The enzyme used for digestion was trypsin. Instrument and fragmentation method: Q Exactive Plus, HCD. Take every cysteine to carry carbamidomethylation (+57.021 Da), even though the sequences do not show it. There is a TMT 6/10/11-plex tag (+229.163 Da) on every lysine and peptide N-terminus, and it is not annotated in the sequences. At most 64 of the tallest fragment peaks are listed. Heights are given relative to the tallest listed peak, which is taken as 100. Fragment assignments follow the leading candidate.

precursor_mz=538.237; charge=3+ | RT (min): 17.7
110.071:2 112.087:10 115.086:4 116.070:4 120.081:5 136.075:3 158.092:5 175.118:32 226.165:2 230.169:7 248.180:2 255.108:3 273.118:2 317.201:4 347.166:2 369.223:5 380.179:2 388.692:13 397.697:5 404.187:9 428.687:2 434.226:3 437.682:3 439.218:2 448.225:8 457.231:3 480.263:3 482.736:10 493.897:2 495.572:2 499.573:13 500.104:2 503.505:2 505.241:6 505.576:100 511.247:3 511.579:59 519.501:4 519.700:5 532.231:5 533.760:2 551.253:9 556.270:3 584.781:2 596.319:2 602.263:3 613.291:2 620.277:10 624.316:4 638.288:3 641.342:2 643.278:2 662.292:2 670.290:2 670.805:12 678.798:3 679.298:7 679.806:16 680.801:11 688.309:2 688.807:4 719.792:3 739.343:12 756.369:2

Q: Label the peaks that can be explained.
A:
R-NH3 immonium 112.087
F immonium 120.081
Y immonium 136.075
y1-NH3 158.092
y1 175.118
whole tag 230.169
y2-NH3 273.118
b1 317.201
y3 347.166
y7-H3PO4(2+) 388.692
y4 404.187
y7(2+) 437.682
b6-H2O(2+) 439.218
b6(2+) 448.225
b2 480.263
b7-H3PO4(2+) 482.736
precursor-H3PO4(3+) 505.576
precursor-H2O(3+) 532.231
y5 551.253
b8-H3PO4(2+) 556.270
b9-H3PO4(2+) 584.781
a4 596.319
b10-H3PO4(2+) 613.291
y6-H3PO4 620.277
b4 624.316
b11-H3PO4(2+) 670.805
b11(2+) 719.792
b5 739.343

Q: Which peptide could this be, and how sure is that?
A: SYGSDRS[Phospho]FGGDR, confident, 99%

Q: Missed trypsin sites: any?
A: The peptide has 1, after R6.

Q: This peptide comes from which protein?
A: Cold inducible RNA binding protein b isoform X1 (cirbpb, A0AC58IF24), residues 119 to 130.

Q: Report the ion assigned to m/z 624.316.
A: The peak at m/z 624.316 is the ion b4, which here means the first 4 residues (SYGS), charge 1+.